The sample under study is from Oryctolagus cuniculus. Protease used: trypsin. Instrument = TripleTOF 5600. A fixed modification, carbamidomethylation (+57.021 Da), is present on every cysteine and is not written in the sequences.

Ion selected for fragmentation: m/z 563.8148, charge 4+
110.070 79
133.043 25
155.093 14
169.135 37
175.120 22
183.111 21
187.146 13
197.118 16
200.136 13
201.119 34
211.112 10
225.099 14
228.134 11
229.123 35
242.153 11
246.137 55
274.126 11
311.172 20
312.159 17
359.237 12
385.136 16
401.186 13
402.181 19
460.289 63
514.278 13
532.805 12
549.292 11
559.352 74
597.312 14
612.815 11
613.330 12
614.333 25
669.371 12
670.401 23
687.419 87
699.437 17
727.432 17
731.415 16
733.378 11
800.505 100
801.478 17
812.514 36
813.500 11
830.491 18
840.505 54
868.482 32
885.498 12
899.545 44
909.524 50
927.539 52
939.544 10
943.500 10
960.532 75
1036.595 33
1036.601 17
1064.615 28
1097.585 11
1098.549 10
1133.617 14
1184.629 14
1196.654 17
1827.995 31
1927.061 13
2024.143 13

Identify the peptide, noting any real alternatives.
* IDPVNFRLLSHCLQVTLAR (99%)

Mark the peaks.
110.07 imm H; 133.04 imm C(cam); 175.12 y1; 311.17 internal-PVN; 359.24 y3; 402.18 internal-CLQ; 460.29 y4; 549.29 y9++; 559.35 y5; 670.40 y6-NH3; 687.42 y6; 727.43 internal-PVNFRL; 800.51 y7; 943.50 y8-NH3; 960.53 y8; 1097.59 y9; 1184.63 y10; 1828.00 y15; 1927.06 y16; 2024.14 y17

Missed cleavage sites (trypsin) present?
Yes: after R7 (1 in all).

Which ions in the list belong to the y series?
y1, y3, y4, y5, y6, y7, y8, y9, y10, y15, y16 and y17.